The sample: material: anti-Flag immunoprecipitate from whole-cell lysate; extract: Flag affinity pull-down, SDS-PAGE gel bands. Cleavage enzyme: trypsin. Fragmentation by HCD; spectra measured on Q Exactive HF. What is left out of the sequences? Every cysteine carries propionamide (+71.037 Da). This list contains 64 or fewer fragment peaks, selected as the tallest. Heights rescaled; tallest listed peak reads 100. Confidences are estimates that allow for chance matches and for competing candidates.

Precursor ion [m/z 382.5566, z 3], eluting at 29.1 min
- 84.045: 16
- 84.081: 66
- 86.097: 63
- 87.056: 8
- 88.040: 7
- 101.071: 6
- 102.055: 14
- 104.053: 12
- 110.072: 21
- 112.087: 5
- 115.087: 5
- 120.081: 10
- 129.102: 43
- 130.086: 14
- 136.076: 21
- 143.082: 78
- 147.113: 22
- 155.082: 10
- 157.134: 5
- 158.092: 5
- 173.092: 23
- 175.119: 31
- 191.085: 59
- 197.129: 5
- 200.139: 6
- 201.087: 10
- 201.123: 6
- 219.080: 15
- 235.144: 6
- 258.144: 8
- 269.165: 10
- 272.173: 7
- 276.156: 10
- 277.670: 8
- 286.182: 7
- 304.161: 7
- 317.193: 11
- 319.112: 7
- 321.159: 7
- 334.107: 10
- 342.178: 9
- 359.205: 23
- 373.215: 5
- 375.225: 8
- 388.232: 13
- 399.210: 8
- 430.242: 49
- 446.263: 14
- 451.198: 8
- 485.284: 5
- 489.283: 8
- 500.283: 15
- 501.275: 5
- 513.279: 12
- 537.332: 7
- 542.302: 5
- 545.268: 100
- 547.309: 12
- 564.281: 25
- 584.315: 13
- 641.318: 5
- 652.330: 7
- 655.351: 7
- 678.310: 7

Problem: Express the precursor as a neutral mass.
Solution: With 1.00728 as the proton mass, (m/z − 1.00728) × 3 = 1144.648 Da.

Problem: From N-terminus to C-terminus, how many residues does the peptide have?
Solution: 10 amino acid residues.

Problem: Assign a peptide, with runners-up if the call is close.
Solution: KKDNLTAVEK, 99%

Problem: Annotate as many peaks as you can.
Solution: imm(E-H2O) = 84.05; imm(K-NH3) = 84.08; imm(L/I) = 86.10; imm(N) = 87.06; imm(D) = 88.04; imm(E) = 102.06; b2^2 = 129.10; y1-NH3 = 130.09; y1 = 147.11; y2-H2O = 258.14; y2 = 276.16; y3 = 375.23; y4 = 446.26; b9^2 = 500.28; y5 = 547.31

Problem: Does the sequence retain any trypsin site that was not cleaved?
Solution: 2 left uncut: after K1 and K2.

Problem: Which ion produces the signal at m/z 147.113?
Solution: m/z 147.113, ion y1, the last residue (K), charge 1+.

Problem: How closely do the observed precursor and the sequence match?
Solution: With a calculated m/z of 382.5557, the error comes to +2.4 ppm.

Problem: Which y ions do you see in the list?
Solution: y1, y2, y3, y4 and y5.